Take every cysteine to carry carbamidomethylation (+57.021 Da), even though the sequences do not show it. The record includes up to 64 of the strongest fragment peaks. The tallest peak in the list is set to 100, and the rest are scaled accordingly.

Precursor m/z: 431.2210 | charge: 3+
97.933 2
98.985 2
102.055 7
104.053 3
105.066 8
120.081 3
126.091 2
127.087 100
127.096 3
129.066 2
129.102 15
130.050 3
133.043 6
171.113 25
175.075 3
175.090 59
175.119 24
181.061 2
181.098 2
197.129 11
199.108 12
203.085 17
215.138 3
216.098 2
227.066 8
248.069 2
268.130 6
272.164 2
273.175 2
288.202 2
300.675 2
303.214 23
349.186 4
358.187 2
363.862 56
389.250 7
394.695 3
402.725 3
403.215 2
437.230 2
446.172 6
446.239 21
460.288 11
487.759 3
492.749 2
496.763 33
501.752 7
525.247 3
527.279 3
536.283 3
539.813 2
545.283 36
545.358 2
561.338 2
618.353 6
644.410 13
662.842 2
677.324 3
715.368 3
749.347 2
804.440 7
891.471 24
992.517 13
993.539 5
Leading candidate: AMPTSCVLEKR (prob. 99%)
Molecular formula: C53H94N16O17S2 | Mass error: -1.0 ppm | Intensity explained: 61% | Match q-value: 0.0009 | Precursor neutral mass: 1290.641 Da | Peptide ends: one end was not made by the enzyme
Fragment ions: 102.055 [imm(E)]; 104.053 [imm(M)]; 133.043 [imm(C(cam))]; 171.113 [internal PT-CO]; 175.090 [a2]; 175.119 [y1]; 181.098 [internal PT-H2O]; 199.108 [internal PT]; 203.085 [b2]; 248.069 [internal SC]; 273.175 [y4 2+]; 303.214 [y2]; 363.862 [y9 3+]; 402.725 [y6 2+]; 437.230 [y7-H2O 2+]; 446.172 [internal PTSC]; 446.239 [y7 2+]; 487.759 [y8-H2O 2+]; 496.763 [y8 2+]; 536.283 [y9-H2O 2+]; 545.283 [y9 2+]; 644.410 [y5]; 804.440 [y6]; 891.471 [y7]; 992.517 [y8]

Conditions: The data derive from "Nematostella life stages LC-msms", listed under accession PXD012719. In terms of species, the sample is from Nematostella vectensis. The proteins were cleaved with trypsin. Instrument: Q Exactive; fragmentation: HCD.